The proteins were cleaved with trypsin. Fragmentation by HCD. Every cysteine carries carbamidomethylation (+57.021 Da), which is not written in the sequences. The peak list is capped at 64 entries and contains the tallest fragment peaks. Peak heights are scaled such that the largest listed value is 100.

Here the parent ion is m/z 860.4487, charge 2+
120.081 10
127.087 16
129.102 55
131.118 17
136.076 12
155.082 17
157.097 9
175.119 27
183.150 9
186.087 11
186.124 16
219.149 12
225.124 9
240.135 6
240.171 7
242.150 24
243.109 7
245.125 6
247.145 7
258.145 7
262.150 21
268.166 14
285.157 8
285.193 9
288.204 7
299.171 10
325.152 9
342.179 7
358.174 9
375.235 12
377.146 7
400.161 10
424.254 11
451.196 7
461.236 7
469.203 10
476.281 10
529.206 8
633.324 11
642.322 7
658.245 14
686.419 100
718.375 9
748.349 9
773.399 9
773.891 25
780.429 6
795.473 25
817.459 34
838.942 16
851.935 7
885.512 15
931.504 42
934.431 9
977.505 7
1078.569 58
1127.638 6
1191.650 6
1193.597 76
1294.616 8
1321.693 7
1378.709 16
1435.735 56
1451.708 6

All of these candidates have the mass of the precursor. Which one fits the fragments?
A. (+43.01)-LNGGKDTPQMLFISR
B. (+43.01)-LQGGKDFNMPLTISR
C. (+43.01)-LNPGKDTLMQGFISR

Option B.

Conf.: 0.99
Marked peaks: 120.081 immonium F, 129.102 a(1), 157.097 b(1), 175.119 y(1), 186.087 int QG, 186.124 int GK, 243.109 int QGG, 245.125 y(2)-NH3, 262.150 y(2), 285.157 b(2), 325.152 b(3)-NH3, 342.179 b(3), 358.174 int GGKD, 375.235 y(3), 377.146 int DFN, 476.281 y(4), 642.322 b(6), 686.419 y(6), 718.375 y(13)++, 773.891 y(14)-NH3++, 817.459 y(7), 851.935 precursor-NH3++, 931.504 y(8), 1078.569 y(9), 1193.597 y(10), 1321.693 y(11), 1378.709 y(12), 1435.735 y(13)